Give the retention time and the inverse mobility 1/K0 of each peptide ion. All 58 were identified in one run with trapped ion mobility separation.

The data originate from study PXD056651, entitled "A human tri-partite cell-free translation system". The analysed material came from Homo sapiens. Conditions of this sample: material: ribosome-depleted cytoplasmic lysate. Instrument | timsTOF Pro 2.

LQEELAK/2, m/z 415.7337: 20.2 min, 1/K0 0.800
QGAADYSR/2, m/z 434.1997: 9.9 min, 1/K0 0.790
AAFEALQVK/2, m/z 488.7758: 53.0 min, 1/K0 0.819
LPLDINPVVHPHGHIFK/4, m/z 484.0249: 65.5 min, 1/K0 0.817
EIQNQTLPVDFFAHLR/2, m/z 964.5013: 95.5 min, 1/K0 1.162
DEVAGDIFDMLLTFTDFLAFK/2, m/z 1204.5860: 108.7 min, 1/K0 1.276
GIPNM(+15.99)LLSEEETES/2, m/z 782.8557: 71.6 min, 1/K0 1.020
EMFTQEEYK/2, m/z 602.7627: 38.1 min, 1/K0 0.909
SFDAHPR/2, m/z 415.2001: 10.9 min, 1/K0 0.772
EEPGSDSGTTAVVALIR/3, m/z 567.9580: 76.4 min, 1/K0 0.848
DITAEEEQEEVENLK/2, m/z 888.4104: 58.9 min, 1/K0 1.069
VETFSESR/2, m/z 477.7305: 19.8 min, 1/K0 0.811
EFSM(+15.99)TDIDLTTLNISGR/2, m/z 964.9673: 87.3 min, 1/K0 1.140
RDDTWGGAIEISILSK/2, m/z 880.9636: 86.4 min, 1/K0 1.093
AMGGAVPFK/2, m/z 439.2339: 43.7 min, 1/K0 0.756
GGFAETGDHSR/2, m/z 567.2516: 11.3 min, 1/K0 0.871
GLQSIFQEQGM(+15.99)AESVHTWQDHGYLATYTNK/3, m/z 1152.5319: 77.5 min, 1/K0 1.156
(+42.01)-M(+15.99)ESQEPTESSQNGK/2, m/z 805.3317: 15.4 min, 1/K0 1.024
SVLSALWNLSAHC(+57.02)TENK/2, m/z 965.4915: 82.9 min, 1/K0 1.151
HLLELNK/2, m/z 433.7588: 30.3 min, 1/K0 0.808
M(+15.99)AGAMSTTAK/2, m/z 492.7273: 10.5 min, 1/K0 0.790
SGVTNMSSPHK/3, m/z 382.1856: 12.1 min, 1/K0 0.681
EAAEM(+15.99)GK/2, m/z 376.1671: 0.8 min, 1/K0 0.705
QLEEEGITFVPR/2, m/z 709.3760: 69.5 min, 1/K0 0.998
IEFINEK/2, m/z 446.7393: 44.4 min, 1/K0 0.765
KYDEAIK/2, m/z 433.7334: 11.7 min, 1/K0 0.794
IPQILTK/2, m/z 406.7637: 48.3 min, 1/K0 0.751
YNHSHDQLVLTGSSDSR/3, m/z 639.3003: 24.9 min, 1/K0 0.841
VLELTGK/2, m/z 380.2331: 33.8 min, 1/K0 0.734
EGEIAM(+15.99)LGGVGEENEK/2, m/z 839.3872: 49.6 min, 1/K0 1.037
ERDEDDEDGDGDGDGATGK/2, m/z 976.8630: 9.0 min, 1/K0 1.055
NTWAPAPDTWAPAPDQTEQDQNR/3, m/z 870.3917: 71.4 min, 1/K0 0.953
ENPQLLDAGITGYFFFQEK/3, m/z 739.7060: 71.9 min, 1/K0 0.862
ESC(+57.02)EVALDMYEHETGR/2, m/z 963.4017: 56.0 min, 1/K0 1.138
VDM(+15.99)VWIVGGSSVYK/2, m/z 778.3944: 75.2 min, 1/K0 1.025
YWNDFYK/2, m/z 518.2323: 56.6 min, 1/K0 0.852
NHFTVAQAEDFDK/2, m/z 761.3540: 44.4 min, 1/K0 0.998
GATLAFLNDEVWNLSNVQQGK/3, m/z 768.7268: 104.0 min, 1/K0 1.003
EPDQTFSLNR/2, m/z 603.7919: 43.2 min, 1/K0 0.891
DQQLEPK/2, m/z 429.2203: 15.2 min, 1/K0 0.800
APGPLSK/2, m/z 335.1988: 16.2 min, 1/K0 0.684
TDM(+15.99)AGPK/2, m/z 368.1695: 6.7 min, 1/K0 0.700
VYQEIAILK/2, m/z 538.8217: 64.1 min, 1/K0 0.882
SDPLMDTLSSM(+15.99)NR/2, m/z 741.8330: 60.6 min, 1/K0 0.985
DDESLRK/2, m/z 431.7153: 8.8 min, 1/K0 0.746
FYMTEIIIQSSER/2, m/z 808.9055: 86.7 min, 1/K0 1.053
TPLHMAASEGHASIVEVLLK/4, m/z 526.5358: 77.5 min, 1/K0 0.802
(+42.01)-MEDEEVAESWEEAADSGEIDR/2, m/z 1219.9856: 96.1 min, 1/K0 1.282
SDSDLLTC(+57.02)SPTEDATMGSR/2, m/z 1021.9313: 59.1 min, 1/K0 1.138
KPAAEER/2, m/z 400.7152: 1.3 min, 1/K0 0.742
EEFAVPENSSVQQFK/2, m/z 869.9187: 62.8 min, 1/K0 1.082
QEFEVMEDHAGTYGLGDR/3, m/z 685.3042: 61.4 min, 1/K0 0.874
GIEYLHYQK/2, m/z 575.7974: 36.5 min, 1/K0 0.912
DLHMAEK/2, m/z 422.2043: 14.6 min, 1/K0 0.772
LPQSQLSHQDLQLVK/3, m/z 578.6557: 54.3 min, 1/K0 0.849
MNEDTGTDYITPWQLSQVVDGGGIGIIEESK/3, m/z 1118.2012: 104.7 min, 1/K0 1.101
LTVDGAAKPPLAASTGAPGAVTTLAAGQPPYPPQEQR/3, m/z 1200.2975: 79.8 min, 1/K0 1.166
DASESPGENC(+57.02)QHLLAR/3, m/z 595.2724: 33.5 min, 1/K0 0.820